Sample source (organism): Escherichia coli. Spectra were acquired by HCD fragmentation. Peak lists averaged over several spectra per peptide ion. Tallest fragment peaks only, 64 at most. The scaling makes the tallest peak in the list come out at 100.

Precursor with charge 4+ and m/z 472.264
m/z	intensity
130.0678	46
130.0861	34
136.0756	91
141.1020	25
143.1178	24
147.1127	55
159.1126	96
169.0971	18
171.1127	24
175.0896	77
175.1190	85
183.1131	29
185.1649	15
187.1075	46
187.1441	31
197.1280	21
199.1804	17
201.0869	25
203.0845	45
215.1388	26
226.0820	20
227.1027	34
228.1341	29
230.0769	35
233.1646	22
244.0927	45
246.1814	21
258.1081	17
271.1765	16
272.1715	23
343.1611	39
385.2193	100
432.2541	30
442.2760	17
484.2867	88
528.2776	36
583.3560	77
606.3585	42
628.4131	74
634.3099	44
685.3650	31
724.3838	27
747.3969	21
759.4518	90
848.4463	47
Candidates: {"RIDVVIN[+0.9840]QVTISDERK": "confident, 99%"}
Formula: C80H140N24O28 | Bonds covered: 8 of 15 | Taxon: Escherichia coli | Stretches of unproven order: R1-D3, I6-V9, S12-D13, E14-R15
Identified fragments:
y1-NH3: 130.09
y1: 147.11
internal N[+0.9840]QV: 343.16
b3: 385.22
y3: 432.25
b4: 484.29
b5: 583.36
y5: 634.31
y6: 747.40
y7: 848.45